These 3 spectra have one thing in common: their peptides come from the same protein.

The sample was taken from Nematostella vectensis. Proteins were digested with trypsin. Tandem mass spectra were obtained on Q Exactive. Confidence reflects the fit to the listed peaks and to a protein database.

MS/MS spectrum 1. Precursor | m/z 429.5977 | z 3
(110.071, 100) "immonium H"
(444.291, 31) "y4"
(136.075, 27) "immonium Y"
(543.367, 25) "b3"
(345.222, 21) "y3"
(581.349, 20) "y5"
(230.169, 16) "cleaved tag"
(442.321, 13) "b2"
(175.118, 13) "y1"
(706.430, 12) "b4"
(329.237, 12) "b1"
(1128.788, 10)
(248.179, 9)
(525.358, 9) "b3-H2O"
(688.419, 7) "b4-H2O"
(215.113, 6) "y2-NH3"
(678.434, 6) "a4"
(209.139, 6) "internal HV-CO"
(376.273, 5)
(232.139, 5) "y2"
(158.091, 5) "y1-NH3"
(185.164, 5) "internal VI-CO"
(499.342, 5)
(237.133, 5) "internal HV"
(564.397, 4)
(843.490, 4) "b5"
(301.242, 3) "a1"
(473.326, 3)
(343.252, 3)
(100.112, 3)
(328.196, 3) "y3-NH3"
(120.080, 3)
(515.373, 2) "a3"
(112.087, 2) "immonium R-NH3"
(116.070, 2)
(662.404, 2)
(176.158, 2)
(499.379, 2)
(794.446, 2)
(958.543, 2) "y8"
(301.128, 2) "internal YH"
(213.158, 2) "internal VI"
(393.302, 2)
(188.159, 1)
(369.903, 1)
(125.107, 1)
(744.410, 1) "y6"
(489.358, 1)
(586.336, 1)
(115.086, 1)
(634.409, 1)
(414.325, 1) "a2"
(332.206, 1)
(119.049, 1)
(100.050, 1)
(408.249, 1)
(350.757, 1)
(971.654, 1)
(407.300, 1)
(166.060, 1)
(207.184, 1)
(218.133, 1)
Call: (+229.16)-VLTYHVIGR
Chance of being right: 0.99

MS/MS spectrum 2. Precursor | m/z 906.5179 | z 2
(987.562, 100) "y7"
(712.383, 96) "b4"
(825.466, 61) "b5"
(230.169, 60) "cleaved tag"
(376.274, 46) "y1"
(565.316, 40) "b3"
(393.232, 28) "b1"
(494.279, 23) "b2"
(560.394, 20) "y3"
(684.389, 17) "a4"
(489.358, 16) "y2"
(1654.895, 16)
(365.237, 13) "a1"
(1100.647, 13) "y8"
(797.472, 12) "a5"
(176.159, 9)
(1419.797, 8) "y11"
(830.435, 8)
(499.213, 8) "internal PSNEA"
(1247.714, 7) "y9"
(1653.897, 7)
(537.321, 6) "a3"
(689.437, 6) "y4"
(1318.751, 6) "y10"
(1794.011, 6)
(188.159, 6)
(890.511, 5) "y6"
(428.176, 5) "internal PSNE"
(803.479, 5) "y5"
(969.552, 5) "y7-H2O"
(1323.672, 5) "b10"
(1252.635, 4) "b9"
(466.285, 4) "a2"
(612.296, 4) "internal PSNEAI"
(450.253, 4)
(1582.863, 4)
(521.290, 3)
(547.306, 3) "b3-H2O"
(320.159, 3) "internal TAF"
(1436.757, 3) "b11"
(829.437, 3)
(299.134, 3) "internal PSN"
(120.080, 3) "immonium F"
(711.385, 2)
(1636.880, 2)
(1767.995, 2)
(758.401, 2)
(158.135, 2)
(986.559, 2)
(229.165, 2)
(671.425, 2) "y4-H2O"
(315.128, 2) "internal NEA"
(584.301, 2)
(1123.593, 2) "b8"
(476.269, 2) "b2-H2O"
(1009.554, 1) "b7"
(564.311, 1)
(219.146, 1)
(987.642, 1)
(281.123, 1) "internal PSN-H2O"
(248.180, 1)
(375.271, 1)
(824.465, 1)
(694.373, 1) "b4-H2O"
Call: (+229.16)-YTAFIPSNEAIK(+229.16)
Chance of being right: 0.99

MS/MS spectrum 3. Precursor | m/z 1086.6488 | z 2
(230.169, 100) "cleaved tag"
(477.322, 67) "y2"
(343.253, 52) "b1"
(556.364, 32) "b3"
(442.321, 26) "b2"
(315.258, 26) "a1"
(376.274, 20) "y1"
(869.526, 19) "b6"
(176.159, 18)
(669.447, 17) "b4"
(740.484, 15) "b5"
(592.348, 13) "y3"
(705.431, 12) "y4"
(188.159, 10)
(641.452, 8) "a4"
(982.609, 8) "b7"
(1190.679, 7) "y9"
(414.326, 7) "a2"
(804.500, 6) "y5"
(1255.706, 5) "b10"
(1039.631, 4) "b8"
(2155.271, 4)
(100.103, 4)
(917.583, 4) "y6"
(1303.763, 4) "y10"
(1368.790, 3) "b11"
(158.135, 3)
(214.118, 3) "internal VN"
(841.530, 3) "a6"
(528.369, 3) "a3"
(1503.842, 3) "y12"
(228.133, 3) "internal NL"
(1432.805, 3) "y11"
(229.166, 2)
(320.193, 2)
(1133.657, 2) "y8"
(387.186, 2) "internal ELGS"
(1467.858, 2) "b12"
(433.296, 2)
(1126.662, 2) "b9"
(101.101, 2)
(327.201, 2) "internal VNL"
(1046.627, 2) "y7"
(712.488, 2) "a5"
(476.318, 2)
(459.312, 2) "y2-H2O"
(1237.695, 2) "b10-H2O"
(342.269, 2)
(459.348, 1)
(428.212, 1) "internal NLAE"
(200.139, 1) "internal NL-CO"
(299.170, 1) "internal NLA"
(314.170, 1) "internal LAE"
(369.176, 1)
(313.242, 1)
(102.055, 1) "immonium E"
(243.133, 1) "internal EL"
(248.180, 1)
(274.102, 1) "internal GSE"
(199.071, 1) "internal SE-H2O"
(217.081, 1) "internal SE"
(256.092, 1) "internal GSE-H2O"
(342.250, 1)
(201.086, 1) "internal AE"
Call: (+229.16)-LVNLAELGSELVLDTK(+229.16)
Chance of being right: 0.99

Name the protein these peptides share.
FAS1 domain-containing protein (NEMVEDRAFT_v1g238669, A7RJ38).

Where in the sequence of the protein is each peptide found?
LVNLAELGSELVLDTK (134-149), YTAFIPSNEAIK (150-161), VLTYHVIGR (451-459).

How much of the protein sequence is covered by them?
6% of the protein: 37 of 577 residues.